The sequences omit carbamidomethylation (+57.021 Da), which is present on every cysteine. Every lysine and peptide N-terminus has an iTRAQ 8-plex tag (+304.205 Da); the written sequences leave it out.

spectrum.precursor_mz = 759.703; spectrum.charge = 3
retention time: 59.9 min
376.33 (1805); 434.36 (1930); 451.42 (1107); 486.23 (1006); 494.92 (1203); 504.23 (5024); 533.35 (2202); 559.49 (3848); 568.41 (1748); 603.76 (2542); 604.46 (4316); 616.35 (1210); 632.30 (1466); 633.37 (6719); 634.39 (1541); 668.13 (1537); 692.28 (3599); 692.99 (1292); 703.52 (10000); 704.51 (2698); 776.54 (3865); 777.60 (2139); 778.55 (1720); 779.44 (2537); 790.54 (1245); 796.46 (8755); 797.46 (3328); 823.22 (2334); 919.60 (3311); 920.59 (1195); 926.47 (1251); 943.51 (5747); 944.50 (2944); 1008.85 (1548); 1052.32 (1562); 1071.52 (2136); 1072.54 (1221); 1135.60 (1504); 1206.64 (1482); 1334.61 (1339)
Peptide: EVAVSESEAQFYEQNSR, 99%
Backbone bonds with an ion: 15 of 16; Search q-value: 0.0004
Peak assignments: y3 at 376.33, b1 at 434.36, y4-H2O at 486.23, y4 at 504.23, b2 at 533.35, b8-H2O^2 at 559.49, b8^2 at 568.41, b9^2 at 603.76, b3 at 604.46, y5-NH3 at 616.35, y5 at 633.37, y5 iso1 at 634.39, b10^2 at 668.13, b4 at 703.52, b4 iso1 at 704.51, b5 at 790.54, y6 at 796.46, y6 iso1 at 797.46, b12^2 at 823.22, b6 at 919.60, b6 iso1 at 920.59, y7-NH3 at 926.47, y7 at 943.51, y7 iso1 at 944.50, b15^2 at 1008.85, b16^2 at 1052.32, y8 at 1071.52, y8 iso1 at 1072.54, b8 at 1135.60, b9 at 1206.64, b10 at 1334.61

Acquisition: The sample was taken from Rattus rattus. Enzyme used for proteolysis: trypsin. Fragmentation: CID; instrument: LTQ Orbitrap Velos. MS2 resolution: low (0.5 m/z tolerance).